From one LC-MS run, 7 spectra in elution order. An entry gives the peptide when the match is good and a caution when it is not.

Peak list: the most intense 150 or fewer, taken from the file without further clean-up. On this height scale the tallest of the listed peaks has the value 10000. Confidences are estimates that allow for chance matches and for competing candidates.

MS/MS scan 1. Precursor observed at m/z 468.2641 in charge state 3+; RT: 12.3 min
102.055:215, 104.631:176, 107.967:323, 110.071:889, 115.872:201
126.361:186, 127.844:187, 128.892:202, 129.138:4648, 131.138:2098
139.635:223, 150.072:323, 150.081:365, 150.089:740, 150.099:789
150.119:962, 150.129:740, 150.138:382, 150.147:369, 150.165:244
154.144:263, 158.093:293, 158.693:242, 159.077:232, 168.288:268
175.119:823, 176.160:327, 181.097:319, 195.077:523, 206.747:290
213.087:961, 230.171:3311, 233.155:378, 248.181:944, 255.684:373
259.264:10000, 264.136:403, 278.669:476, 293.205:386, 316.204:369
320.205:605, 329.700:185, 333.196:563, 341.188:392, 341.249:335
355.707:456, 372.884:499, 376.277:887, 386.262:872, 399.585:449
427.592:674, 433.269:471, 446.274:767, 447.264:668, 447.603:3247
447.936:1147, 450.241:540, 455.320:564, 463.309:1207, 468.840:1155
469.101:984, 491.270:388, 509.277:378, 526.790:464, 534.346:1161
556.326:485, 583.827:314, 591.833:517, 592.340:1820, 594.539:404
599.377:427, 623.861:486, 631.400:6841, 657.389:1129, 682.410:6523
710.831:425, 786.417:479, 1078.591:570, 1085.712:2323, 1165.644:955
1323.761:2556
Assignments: nothing assigned
Hits: none found

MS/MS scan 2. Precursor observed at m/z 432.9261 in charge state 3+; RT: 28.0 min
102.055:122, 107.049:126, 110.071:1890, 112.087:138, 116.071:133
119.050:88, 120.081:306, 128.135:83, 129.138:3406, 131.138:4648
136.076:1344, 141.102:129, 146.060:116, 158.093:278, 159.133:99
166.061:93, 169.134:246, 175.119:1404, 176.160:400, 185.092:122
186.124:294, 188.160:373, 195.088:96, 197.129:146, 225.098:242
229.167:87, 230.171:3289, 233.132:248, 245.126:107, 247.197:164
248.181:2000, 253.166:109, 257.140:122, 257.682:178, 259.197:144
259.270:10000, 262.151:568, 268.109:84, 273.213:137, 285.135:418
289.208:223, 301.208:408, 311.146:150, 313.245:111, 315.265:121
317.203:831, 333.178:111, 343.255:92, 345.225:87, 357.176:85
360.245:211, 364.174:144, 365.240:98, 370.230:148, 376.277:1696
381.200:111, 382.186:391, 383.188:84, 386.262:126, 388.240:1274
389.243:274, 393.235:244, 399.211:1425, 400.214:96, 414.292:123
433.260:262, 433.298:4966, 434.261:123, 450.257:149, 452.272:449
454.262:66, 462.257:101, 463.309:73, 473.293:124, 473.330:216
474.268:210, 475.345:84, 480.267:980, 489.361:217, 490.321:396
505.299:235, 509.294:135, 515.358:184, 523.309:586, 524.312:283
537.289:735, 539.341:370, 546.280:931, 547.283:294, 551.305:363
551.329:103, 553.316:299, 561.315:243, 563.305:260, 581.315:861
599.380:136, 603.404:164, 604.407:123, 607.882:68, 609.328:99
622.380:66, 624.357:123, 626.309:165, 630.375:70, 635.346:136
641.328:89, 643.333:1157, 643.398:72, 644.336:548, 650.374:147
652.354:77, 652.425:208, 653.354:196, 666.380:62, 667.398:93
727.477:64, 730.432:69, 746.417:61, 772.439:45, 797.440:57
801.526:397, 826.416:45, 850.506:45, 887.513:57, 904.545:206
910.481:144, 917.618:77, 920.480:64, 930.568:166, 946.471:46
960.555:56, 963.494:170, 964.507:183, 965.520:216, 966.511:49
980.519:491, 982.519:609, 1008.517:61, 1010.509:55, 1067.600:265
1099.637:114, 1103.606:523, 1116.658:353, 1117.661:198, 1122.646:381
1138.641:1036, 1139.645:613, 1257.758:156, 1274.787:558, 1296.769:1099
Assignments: 112.087 imm R-NH3, 128.135 reporter ion, 129.138 reporter ion, 131.138 reporter ion, 136.076 imm Y, 158.093 y(1)-NH3, 175.119 y(1), 230.171 intact tag, 365.240 a(1), 393.235 b(1), 450.257 b(2), 509.294 a(3), 537.289 b(3), 553.316 b(6)-NH3++, 622.380 a(4), 630.375 y(3)-NH3, 650.374 b(4), 887.513 y(6)-NH3, 904.545 y(6), 1296.769 prec
Hits:
- [TMT6plex]-YGSLK[TMT6plex]DR [60%]

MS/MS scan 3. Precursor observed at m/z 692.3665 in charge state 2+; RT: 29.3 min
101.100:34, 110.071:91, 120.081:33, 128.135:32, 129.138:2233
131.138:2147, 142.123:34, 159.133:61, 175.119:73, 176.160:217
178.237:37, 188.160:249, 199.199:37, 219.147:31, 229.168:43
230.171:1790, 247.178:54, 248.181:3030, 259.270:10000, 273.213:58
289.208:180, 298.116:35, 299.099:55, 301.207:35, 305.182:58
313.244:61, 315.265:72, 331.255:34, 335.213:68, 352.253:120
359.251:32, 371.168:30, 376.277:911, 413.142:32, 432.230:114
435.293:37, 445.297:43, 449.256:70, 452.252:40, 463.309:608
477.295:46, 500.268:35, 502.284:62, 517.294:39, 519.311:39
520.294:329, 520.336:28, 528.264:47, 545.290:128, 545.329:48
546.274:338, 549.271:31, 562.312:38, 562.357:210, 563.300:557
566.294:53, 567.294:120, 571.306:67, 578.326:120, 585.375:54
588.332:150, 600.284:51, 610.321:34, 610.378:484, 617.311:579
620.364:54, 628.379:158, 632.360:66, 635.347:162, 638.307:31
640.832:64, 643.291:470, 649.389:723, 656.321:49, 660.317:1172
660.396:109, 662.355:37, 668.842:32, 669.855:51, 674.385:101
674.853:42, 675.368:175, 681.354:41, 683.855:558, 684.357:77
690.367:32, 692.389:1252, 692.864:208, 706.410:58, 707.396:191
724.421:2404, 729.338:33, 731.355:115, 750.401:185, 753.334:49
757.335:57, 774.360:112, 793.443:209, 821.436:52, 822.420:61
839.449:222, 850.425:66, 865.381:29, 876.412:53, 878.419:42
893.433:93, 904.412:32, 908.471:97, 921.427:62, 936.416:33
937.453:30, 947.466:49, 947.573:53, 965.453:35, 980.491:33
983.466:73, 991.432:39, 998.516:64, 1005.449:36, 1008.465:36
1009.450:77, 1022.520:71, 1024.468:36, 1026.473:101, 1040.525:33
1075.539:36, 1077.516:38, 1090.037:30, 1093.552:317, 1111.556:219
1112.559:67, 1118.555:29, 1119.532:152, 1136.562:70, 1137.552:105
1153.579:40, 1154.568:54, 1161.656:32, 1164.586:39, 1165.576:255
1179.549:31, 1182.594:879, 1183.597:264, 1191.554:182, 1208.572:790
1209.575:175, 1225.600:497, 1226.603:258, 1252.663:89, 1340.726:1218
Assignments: nothing assigned
Hits: none found

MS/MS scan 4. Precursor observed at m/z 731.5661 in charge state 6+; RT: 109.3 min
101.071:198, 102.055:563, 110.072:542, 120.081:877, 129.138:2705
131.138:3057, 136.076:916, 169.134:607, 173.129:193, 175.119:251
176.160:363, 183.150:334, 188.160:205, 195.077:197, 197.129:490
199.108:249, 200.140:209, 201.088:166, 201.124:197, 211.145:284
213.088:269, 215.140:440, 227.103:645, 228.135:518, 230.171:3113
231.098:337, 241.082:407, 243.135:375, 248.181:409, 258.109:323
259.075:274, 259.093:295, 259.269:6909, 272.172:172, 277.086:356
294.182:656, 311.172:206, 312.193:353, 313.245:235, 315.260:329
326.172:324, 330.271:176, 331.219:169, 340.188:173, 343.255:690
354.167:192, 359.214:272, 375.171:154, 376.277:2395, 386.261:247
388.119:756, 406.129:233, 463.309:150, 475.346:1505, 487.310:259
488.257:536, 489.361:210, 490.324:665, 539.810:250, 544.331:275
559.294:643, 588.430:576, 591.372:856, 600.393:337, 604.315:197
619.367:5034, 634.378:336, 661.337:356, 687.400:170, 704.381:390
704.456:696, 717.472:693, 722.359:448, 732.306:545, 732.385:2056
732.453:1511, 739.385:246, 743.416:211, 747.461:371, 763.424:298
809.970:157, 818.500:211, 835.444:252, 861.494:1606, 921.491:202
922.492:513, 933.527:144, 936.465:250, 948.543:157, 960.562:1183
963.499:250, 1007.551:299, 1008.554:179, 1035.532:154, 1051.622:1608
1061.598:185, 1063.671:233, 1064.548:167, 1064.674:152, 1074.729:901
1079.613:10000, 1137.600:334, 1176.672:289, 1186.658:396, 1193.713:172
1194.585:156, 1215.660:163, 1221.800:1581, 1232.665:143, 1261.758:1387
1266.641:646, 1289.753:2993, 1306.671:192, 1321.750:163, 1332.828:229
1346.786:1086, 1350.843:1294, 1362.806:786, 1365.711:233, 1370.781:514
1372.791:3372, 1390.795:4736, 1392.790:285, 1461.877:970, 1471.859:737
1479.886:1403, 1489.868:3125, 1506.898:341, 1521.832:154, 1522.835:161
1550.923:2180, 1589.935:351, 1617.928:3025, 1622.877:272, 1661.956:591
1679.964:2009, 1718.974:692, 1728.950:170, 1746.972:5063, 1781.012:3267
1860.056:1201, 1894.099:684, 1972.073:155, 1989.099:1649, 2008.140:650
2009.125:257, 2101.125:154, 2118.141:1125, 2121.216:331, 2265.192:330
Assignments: nothing assigned
Hits: none found
Some peaks fit a peptide that may have been co-isolated: [TMT6plex]-EEAYK[TMT6plex]PLTVQELEEM[Oxidation]LNITEAEEFK[TMT6plex]ELVK[TMT6plex] (6+), giving 376.277 y(1), 475.346 y(2), 488.257 b(2), 559.294 b(3), 588.430 y(3), 717.472 y(4), 722.359 b(4), 1074.729 y(5), 1079.613 b(5), 1176.672 b(6), 1221.800 y(6), 1289.753 b(7), 1350.843 y(7), 1390.795 b(8), 1479.886 y(8), 1489.868 b(9), 1550.923 y(9), 1617.928 b(10), 1679.964 y(10), 1746.972 b(11), 1781.012 y(11), 1860.056 b(12), 1894.099 y(12), 1989.099 b(13), 2008.140 y(13), 2118.141 b(14), 2121.216 y(14)

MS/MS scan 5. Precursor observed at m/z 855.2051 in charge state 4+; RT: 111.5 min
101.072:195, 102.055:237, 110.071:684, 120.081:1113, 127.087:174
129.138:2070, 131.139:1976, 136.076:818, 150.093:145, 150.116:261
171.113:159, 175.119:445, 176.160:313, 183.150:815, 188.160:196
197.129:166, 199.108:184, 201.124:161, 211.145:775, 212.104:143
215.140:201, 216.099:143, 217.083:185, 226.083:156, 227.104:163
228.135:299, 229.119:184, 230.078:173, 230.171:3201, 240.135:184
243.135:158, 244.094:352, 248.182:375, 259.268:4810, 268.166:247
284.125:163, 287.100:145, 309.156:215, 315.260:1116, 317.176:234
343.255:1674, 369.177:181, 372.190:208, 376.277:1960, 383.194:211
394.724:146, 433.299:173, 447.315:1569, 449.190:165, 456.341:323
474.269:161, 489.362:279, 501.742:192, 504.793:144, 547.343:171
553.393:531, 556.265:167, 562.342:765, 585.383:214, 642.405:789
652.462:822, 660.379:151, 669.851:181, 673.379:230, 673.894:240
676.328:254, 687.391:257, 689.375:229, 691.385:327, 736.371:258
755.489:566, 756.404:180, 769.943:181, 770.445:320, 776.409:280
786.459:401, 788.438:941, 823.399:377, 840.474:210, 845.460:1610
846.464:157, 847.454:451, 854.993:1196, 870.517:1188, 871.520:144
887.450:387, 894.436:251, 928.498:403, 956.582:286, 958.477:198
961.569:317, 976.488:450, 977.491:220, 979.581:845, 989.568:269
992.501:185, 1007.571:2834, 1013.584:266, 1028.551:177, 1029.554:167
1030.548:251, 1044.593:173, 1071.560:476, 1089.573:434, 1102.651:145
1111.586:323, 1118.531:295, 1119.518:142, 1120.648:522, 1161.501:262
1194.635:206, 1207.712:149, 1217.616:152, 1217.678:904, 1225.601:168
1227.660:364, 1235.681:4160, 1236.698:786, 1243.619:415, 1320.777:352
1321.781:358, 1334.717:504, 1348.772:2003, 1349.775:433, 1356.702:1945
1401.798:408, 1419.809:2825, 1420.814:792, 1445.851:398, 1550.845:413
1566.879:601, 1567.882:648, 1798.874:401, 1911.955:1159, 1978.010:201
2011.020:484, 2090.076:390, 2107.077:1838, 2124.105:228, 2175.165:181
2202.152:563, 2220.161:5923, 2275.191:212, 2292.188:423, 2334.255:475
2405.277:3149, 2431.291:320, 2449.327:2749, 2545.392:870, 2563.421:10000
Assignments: nothing assigned
Hits: no peptide assigned
Some peaks fit a peptide that may have been co-isolated: [TMT6plex]-LIGELNHIDLAFLPIGDNFTM[Oxidation]GPEDAK[TMT6plex] (4+), giving 376.277 y(1), 447.315 y(2), 456.341 b(2), 562.342 y(3), 642.405 b(4), 691.385 y(4), 755.489 b(5), 788.438 y(5), 845.460 y(6)

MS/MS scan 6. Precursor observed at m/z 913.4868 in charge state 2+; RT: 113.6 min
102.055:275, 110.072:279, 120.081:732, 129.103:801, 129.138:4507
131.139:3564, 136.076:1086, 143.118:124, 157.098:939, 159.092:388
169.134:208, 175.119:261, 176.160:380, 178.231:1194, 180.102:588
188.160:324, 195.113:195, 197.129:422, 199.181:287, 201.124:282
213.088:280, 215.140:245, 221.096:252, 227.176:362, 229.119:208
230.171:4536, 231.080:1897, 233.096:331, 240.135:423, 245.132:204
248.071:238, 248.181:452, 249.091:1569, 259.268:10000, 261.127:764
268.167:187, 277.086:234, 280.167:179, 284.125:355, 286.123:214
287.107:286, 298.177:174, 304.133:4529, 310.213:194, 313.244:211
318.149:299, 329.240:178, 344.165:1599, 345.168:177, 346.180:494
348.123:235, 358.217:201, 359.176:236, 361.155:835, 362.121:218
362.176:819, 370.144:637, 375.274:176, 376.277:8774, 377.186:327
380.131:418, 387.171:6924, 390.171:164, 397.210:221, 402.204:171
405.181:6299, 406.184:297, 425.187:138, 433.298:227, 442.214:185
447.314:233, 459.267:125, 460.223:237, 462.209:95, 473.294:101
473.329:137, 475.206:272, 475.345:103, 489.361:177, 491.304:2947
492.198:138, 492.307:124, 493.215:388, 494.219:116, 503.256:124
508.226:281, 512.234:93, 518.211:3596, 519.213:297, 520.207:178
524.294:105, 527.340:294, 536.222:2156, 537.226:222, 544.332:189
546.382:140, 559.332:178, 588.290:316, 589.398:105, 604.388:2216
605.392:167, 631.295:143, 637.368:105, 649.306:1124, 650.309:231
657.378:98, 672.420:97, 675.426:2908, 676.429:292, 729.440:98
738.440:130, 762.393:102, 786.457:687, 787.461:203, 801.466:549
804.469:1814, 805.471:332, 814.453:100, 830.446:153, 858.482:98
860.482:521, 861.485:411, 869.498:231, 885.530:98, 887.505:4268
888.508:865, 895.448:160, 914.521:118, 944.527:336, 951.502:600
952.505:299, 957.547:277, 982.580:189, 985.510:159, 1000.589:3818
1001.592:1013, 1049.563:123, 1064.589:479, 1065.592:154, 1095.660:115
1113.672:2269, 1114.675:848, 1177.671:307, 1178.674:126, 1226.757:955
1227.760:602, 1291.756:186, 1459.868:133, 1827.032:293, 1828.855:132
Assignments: nothing assigned
Hits: none found

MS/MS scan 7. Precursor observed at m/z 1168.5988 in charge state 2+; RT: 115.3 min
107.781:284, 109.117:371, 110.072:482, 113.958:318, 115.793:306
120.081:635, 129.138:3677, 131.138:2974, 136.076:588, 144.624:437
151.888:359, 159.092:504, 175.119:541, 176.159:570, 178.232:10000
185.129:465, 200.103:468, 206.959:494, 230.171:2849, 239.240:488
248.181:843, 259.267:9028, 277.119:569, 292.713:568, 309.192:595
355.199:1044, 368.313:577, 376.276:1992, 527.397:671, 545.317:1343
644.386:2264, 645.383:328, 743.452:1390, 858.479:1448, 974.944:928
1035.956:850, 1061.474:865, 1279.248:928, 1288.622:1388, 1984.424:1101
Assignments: nothing assigned
Hits: no confident match

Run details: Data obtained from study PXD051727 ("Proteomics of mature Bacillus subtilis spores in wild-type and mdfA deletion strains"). The sample was prepared from Bacillus subtilis PY79. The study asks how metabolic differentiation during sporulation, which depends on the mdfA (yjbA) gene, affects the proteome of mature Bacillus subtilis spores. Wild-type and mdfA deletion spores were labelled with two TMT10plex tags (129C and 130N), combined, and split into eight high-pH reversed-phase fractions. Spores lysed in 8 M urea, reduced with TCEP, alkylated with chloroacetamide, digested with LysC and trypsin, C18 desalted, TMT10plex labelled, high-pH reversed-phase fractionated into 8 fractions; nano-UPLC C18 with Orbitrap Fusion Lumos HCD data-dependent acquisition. Sample conditions: strain: PY79; material: mature spores; extract: high pH reversed-phase peptide fraction; fraction: 4. The enzyme used for digestion was trypsin.